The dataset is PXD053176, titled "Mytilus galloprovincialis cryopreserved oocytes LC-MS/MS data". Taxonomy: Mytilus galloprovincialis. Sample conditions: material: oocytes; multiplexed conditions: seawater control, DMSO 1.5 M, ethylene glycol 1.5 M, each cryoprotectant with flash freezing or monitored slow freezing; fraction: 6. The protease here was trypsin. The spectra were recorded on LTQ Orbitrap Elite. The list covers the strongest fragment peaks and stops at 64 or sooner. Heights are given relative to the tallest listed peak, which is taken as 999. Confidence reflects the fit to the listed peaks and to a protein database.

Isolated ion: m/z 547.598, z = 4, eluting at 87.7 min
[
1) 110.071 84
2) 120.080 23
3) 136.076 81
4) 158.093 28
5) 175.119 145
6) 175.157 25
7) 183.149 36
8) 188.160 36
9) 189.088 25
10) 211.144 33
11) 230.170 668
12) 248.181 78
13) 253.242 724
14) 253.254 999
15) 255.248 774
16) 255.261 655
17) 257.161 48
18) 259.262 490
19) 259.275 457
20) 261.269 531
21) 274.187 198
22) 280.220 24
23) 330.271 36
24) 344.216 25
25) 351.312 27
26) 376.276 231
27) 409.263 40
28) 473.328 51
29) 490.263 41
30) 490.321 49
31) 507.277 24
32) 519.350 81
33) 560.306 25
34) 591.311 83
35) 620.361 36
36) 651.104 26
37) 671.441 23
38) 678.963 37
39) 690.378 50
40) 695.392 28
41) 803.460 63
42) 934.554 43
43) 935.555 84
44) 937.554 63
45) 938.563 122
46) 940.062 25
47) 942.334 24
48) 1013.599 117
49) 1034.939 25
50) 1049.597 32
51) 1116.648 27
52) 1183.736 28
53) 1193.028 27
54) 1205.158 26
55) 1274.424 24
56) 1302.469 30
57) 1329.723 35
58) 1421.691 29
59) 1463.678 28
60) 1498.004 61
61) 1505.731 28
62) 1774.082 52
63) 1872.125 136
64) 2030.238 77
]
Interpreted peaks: y1-NH3 (158.093); y1 (175.119); tag ion (230.170); y2-NH3 (257.161); y2 (274.187); b3++ (409.263); y4 (490.263); y5 (591.311); y6 (690.378); y7 (803.460); y9 (1013.599); b7 (1498.004)
Peptide: (+229.16)-K(+229.16)TEK(+229.16)PLLVTSEVR [90%]
Modified residues: a TMT 6/10/11-plex tag on the N-terminus, a TMT 6/10/11-plex tag on K1 and a TMT 6/10/11-plex tag on K4; Calculated mass: 2186.3607 Da; Matched intensity: 19%; Bond coverage: 8 of 12